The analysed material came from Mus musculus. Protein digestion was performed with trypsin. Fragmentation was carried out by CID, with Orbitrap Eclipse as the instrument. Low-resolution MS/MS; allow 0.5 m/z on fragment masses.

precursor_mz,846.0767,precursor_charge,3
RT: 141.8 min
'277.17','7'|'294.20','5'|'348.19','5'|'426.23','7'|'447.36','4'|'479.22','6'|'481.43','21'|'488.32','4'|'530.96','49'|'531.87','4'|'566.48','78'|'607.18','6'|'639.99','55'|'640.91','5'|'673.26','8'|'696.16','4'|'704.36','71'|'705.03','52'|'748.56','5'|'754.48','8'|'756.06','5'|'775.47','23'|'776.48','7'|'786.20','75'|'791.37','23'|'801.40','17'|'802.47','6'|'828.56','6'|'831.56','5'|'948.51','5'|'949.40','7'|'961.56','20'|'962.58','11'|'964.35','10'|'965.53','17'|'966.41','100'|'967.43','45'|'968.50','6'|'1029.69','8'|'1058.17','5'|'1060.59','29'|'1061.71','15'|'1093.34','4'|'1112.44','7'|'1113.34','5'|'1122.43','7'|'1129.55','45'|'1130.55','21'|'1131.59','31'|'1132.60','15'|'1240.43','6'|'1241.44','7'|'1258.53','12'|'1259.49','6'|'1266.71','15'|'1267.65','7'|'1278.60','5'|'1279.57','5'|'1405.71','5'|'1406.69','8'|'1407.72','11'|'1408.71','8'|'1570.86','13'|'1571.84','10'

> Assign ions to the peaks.
294.20 -> y2; 479.22 -> y4; 607.18 -> y5; 754.48 -> y6; 966.41 -> y8; 1129.55 -> y9; 1258.53 -> y10; 1405.71 -> y11; 775.47 -> b5; 961.56 -> b6; 481.43 -> b6++; 1060.59 -> b7; 530.96 -> b7++; 1131.59 -> b8; 566.48 -> b8++; 1278.60 -> b9; 639.99 -> b9++; 1407.72 -> b10; 1570.86 -> b11; 786.20 -> b11++; 965.53 -> b14++; 1029.69 -> b15++; 277.17 -> y2-NH3; 948.51 -> y8-H2O; 949.40 -> y8-NH3; 1112.44 -> y9-NH3; 704.36 -> b4 or b10++; 776.48 -> b5 isotope; 962.58 -> b6 isotope; 967.43 -> y8 isotope; 1061.71 -> b7 isotope; 1113.34 -> y9-NH3 isotope; 1130.55 -> y9 isotope; 1132.60 -> b8 isotope; 1259.49 -> y10 isotope; 1279.57 -> b9 isotope; 1408.71 -> b10 isotope; 1571.84 -> b11 isotope

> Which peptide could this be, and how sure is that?
[+304.2071]-VENGAWVAFEYPDFQGQQF
Confidence in the match: 99%

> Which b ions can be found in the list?
b5, b6, b7, b8, b9, b10, b11, b14 and b15.

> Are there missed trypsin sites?
None were missed.

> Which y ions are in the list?
y2, y4, y5, y6, y8, y9, y10 and y11.

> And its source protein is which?
Beta-crystallin A2 (Cryba2, Q9JJV1), residues 50 to 68.